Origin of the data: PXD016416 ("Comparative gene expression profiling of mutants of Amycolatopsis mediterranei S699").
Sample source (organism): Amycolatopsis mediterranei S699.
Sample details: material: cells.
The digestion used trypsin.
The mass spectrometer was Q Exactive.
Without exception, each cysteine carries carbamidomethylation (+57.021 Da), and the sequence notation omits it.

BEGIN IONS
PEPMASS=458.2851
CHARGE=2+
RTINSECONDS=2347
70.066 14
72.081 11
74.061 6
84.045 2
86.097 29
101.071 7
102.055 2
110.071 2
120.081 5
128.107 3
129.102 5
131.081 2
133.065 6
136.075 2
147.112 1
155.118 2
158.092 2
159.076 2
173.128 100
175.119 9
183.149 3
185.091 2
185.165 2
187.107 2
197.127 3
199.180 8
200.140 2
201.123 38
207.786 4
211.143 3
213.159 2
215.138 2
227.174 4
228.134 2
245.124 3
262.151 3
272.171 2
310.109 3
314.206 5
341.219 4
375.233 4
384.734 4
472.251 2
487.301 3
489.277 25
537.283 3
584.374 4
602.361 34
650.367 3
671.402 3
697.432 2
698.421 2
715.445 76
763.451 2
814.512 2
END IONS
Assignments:
| m/z | ion |
|---|---|
| 175.119 | y1 |
| 262.151 | y2 |
| 375.233 | y3 |
| 489.277 | y4 |
| 602.361 | y5 |
| 715.445 | y6 |
| 814.512 | y7 |
| 201.123 | b2 |
| 314.206 | b3 |
| 158.092 | y1-17 |
| 245.124 | y2-17 |
| 472.251 | y4-17 |
| 697.432 | y6-18 |
| 698.421 | y6-17 |
| 74.061 | a1 |
| 173.128 | a2 |
| 185.165 | int(VL-28) |
| 199.180 | int(LL-28) |
| 200.140 | int(LN-28) |
| 213.159 | int(VL) |
| 227.174 | int(LL) |
| 228.134 | int(LN) |
| 341.219 | int(LLN) |
| 72.081 | immonium V |
| 86.097 | immonium L/I |
Interpretation: TVLLNLSR
Chance of being right: 0.99
PTMs: none
Molecular formula: C40H74N12O12
Share of listed intensity explained: 79%
Bonds covered: 7 of 7
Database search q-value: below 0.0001
Taxon: Amycolatopsis mediterranei
Precursor neutral mass: 914.556 Da
Residues the ladder does not order: none